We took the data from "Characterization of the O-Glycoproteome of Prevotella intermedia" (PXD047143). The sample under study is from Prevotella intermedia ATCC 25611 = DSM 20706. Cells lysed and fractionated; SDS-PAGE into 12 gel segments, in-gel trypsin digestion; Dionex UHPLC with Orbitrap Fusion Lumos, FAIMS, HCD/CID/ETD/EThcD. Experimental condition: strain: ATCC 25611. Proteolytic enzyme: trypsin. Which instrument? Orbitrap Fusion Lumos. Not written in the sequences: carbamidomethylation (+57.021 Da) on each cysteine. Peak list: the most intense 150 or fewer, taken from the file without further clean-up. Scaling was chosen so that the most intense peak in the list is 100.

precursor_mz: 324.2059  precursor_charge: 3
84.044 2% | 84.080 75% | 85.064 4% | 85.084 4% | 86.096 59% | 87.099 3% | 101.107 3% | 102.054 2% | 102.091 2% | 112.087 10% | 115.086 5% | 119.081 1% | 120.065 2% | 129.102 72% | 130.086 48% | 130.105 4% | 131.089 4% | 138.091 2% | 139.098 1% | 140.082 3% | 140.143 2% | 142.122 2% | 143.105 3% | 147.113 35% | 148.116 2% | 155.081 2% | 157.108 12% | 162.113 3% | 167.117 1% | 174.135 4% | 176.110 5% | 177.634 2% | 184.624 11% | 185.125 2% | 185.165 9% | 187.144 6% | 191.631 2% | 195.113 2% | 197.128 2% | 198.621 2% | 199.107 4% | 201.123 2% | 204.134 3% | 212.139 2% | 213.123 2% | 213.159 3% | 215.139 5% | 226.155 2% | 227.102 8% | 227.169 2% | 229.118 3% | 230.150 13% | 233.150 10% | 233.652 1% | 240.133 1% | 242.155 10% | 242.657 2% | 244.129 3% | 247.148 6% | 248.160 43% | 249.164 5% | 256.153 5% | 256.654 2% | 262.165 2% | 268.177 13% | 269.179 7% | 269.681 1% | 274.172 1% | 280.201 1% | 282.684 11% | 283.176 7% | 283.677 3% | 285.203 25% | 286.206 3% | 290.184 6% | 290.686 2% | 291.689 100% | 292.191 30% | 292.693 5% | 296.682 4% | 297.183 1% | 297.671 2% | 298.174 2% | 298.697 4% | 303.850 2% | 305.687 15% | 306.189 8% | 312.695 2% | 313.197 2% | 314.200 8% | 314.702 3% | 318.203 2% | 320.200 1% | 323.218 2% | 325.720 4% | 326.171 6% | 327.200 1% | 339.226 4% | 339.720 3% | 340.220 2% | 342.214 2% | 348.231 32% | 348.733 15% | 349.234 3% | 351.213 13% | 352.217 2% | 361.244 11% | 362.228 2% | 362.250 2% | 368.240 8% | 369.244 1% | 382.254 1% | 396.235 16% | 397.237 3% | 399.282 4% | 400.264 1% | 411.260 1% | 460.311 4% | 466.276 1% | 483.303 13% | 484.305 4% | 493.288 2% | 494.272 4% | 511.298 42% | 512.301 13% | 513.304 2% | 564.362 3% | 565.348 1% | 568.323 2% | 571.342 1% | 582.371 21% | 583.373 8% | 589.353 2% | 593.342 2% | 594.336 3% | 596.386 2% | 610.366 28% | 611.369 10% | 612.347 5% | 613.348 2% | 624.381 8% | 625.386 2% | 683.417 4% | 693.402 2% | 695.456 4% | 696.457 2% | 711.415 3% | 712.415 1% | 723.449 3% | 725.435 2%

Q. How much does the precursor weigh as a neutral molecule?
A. Result 969.596 Da; calc: (m/z − 1.00728) × 3.

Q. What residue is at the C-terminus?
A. Lysine (K).

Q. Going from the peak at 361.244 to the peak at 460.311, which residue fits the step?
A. Spacing 99.067 -> valine (V), residue mass 99.068.

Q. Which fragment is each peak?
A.
m/z 84.044: immonium E-H2O
m/z 84.080: immonium K-NH3
m/z 85.084: immonium K-NH3 iso1
m/z 86.096: immonium L/I
m/z 87.099: immonium L/I iso1
m/z 101.107: immonium K
m/z 102.054: immonium E
m/z 112.087: immonium R-NH3
m/z 129.102: y1-H2O
m/z 130.086: y1-NH3
m/z 130.105: y1-H2O iso1
m/z 131.089: y1-NH3 iso1
m/z 143.105: b2 2+
m/z 147.113: y1
m/z 148.116: y1 iso1
m/z 191.631: b3 2+
m/z 230.150: y2-H2O
m/z 247.148: b4-H2O 2+
m/z 248.160: y2
m/z 249.164: y2 iso1
m/z 256.153: b4 2+
m/z 256.654: b4 2+ iso1
m/z 268.177: b2-NH3
m/z 285.203: b2
m/z 286.206: b2 iso1
m/z 296.682: b5-H2O 2+
m/z 297.183: b5-H2O 2+ iso1
m/z 305.687: b5 2+
m/z 306.189: b5 2+ iso1
m/z 318.203: prec-H2O 3+
m/z 326.171: PEV internal
m/z 361.244: y3
m/z 362.228: b6 2+
m/z 362.250: y3 iso1
m/z 382.254: b3
m/z 460.311: y4
m/z 483.303: a4
m/z 484.305: a4 iso1
m/z 493.288: b4-H2O
m/z 494.272: b4-NH3
m/z 511.298: b4
m/z 512.301: b4 iso1
m/z 513.304: b4 iso2
m/z 571.342: y5-H2O
m/z 582.371: a5
m/z 583.373: a5 iso1
m/z 589.353: y5
m/z 593.342: b5-NH3
m/z 610.366: b5
m/z 611.369: b5 iso1
m/z 695.456: a6
m/z 696.457: a6 iso1
m/z 723.449: b6

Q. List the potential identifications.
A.
- RKPEVITK - very strong

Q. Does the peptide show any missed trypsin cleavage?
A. Total missed: 1 (after R1).